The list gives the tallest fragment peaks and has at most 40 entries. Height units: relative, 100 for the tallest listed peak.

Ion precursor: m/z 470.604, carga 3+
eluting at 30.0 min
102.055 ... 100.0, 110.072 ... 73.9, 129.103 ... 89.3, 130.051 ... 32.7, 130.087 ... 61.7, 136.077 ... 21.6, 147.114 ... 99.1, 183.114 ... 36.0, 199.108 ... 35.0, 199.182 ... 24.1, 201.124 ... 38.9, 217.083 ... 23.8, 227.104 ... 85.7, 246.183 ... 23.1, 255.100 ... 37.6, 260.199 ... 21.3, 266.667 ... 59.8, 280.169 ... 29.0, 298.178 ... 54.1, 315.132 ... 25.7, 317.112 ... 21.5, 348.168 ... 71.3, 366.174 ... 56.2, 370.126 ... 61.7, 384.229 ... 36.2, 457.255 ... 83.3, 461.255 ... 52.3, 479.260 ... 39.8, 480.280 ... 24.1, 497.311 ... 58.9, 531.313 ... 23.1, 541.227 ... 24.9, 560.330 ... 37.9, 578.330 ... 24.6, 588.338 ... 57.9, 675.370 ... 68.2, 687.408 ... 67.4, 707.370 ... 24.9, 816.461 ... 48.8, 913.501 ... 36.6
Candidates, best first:
#1 KAPSLPEGQEIIK, confident
Mods: none
Calculated monoisotopic mass: 1408.7926 Da
Bonds covered: 5 of 12
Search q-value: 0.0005
From protein: Dihydroxy-acid dehydratase, mitochondrial (ILV3, P39522)
Location: 381-393
Protein's organism: Saccharomyces cerevisiae
Observed mass: 1408.790 Da
Order not fixed by the main ion series: K1-S4, P6-E7, G8-I11
Fragment matches:
102.055 ... 100.0 (imm(E)), 110.072 ... 73.9 (?), 129.103 ... 89.3 (y1-H2O), 130.051 ... 32.7 (?), 130.087 ... 61.7 (y1-NH3), 136.077 ... 21.6 (?), 147.114 ... 99.1 (y1), 183.114 ... 36.0 (b2-NH3), 199.108 ... 35.0 (?), 199.182 ... 24.1 (?), 201.124 ... 38.9 (?), 217.083 ... 23.8 (?), 227.104 ... 85.7 (?), 246.183 ... 23.1 (?), 255.100 ... 37.6 (?), 260.199 ... 21.3 (y2), 266.667 ... 59.8 (?), 280.169 ... 29.0 (b3-NH3), 298.178 ... 54.1 (int(PSL)), 315.132 ... 25.7 (int(EGQ)), 317.112 ... 21.5 (?), 348.168 ... 71.3 (?), 366.174 ... 56.2 (?), 370.126 ... 61.7 (?), 384.229 ... 36.2 (b4), 457.255 ... 83.3 (y8 2+), 461.255 ... 52.3 (?), 479.260 ... 39.8 (?), 480.280 ... 24.1 (b5-NH3), 497.311 ... 58.9 (b5), 531.313 ... 23.1 (?), 541.227 ... 24.9 (int(PEGQE)), 560.330 ... 37.9 (?), 578.330 ... 24.6 (?), 588.338 ... 57.9 (?), 675.370 ... 68.2 (?), 687.408 ... 67.4 (y6), 707.370 ... 24.9 (?), 816.461 ... 48.8 (?), 913.501 ... 36.6 (y8)

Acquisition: Biological source: Saccharomyces cerevisiae. Experimental condition: material: mitochondria; method: Orbitrap Exploris 480, DDA positive mode. Digestion enzyme: trypsin.